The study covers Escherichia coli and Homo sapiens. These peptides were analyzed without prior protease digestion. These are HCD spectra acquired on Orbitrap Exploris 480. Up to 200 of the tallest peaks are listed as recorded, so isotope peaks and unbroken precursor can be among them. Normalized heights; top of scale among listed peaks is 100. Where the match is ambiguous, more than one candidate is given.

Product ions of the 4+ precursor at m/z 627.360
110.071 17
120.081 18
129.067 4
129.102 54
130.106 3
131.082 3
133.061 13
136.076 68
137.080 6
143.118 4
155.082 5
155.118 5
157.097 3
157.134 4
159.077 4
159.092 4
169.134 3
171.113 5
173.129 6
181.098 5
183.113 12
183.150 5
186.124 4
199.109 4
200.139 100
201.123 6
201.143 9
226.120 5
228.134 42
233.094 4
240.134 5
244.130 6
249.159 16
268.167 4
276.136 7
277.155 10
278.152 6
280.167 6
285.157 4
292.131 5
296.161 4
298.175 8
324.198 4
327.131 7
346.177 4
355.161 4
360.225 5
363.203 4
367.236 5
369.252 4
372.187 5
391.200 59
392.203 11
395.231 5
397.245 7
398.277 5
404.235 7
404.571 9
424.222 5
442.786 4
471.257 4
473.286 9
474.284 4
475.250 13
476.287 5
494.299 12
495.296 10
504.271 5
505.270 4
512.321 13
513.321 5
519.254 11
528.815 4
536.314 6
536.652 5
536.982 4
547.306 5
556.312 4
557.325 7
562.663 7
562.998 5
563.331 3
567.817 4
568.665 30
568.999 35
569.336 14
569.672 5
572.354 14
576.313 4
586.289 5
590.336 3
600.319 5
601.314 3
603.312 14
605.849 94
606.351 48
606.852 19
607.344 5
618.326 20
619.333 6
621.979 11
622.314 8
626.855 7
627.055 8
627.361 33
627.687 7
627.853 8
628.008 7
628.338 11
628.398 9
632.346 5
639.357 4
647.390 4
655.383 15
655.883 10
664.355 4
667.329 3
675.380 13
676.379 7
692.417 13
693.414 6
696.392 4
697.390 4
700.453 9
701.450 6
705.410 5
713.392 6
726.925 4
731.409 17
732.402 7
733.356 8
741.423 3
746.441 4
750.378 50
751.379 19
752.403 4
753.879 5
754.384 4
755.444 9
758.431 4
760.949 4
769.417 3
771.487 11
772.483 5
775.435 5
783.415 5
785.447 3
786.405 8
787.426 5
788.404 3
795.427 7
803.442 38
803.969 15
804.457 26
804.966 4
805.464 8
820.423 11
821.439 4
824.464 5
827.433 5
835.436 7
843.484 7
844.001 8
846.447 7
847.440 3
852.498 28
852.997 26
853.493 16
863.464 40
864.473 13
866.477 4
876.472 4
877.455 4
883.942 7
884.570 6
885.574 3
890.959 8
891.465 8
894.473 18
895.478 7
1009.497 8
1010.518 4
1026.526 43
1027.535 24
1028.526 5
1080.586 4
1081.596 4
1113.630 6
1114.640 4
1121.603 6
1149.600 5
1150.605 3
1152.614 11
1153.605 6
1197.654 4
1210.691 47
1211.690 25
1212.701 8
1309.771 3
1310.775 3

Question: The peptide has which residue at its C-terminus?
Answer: V (valine).

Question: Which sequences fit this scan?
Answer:
1) KVGINYQPPTVVPGGDLAKVQRAV [0.99]

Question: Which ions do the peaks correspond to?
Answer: 473.29 y4, 572.35 y5 +V, 700.45 y6 +K, 771.49 y7 +A, 884.57 y8 +L, 442.79 y8^2, 528.82 y10^2 +GD, 1113.63 y11 +G, 557.33 y11^2, 1210.69 y12 +P, 605.85 y12^2, 404.24 y12^3, 1309.77 y13 +V, 655.38 y13^2, 755.44 y15^2 +TV, 803.97 y16^2 +P, 536.31 y16^3, 852.50 y17^2 +P, 568.67 y17^3, 741.42 y21^3, 556.31 y21^4, 398.28 b4, 512.32 b5 +N, 675.38 b6 +Y, 803.44 b7 +Q, 1197.65 b11, 697.39 b13^2 +VP, 1081.60 b21^2, 171.11 y2-18, 746.44 y15-18^2, 843.48 y17-18^2, 268.17 b3-17, 1080.59 b10-18, 590.34 b11-18^2, 647.39 a6, 627.36 p^4, 278.15 int PPT-18, 280.17 int PTV-18, 285.16 int GIN, 296.16 int PPT, 298.18 int PTV, 327.13 int PGGD, 391.20 int INY, 395.23 int PPTV, 397.25 int PTVV, 424.22 int QPPT, 494.30 int PPTVV, 519.25 int INYQ, 136.08 Imm-Y, 137.08 Imm-Y 13C, 392.20 int INY 13C, 404.57 y12^3 13C, 513.32 b5 13C, 536.65 y16^3 13C, 536.98 y16^3 13C2, 569.00 y17^3 13C, 569.34 y17^3 13C2, 569.67 y17^3 13C3, 606.35 y12^2 13C, 606.85 y12^2 13C2, 655.88 y13^2 13C, 676.38 b6 13C, 701.45 y6 13C, 772.48 y7 13C, 853.00 y17^2 13C, 853.49 y17^2 13C2, 885.57 y8 13C, 1114.64 y11 13C, 1211.69 y12 13C, 1212.70 y12 13C2, 1310.78 y13 13C